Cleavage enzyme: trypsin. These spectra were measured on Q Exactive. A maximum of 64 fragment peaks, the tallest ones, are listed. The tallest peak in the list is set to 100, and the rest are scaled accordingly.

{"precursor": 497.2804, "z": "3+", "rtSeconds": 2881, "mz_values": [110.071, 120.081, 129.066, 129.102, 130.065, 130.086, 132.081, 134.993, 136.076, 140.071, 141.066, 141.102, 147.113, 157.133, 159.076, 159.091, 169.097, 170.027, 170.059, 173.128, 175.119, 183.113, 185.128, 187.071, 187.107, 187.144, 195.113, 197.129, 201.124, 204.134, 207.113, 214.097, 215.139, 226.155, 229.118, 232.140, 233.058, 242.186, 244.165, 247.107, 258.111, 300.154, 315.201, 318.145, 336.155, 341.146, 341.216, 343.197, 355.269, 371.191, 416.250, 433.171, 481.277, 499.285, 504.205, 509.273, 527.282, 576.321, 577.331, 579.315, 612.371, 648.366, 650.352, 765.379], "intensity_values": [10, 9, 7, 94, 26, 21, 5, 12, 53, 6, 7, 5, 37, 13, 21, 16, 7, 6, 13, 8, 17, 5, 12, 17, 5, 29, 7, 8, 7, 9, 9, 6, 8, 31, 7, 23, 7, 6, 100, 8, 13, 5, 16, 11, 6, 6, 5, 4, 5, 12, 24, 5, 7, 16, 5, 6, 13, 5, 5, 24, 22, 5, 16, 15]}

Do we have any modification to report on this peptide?
No reportable modification.

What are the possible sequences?
* IKLAGEIDAYTAPK [almost certain]

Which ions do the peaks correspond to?
y(1)-H2O: 129.10
y(1)-NH3: 130.09
immonium Y: 136.08
y(1): 147.11
y(2)-H2O: 226.16
b(2): 242.19
y(2): 244.17
int(GEI): 300.15
y(3): 315.20
int(AYT-H2O): 318.15
int(AYT): 336.16
b(3): 355.27
int(LAGE): 371.19
y(4): 416.25
y(5): 579.32
b(6): 612.37
y(6): 650.35
y(7): 765.38

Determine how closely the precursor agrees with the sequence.
The calculated value is m/z 497.2802, and the resulting error is +0.4 ppm.